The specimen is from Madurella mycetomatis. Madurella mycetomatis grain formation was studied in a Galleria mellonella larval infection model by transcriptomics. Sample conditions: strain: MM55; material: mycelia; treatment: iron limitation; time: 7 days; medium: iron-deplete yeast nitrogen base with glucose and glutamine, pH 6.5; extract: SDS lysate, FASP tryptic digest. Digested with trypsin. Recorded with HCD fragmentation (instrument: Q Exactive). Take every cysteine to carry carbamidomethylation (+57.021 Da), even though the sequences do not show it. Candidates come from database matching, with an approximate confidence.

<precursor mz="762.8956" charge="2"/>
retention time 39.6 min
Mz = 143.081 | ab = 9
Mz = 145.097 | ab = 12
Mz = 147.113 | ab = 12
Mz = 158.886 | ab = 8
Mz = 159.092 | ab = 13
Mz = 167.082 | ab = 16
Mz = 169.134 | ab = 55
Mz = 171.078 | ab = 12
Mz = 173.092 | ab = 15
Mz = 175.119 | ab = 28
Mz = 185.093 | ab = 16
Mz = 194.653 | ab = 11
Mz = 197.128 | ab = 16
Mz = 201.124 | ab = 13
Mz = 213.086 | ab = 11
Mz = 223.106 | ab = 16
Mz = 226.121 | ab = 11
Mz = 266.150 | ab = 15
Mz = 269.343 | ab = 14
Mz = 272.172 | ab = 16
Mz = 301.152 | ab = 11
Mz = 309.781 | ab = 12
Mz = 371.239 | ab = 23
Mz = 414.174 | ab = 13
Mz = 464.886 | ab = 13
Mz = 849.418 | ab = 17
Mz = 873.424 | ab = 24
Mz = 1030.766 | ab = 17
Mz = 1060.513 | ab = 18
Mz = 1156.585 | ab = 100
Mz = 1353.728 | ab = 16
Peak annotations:
a2	145.097
b2	173.092
y1	175.119
y2	272.172
y3	371.239
y7	873.424
y10	1156.585
Possible identities:
  TAPVPSVQMQDVPR 90%
PTMs: none | Error: +0.0 ppm | Bonds covered: 6 of 13 | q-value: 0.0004 | Species: Madurella mycetomatis | Observed mass: 1523.777 Da | Residues whose order the peaks leave open: T1-A2, P3-V4, P5-V7, Q8-D11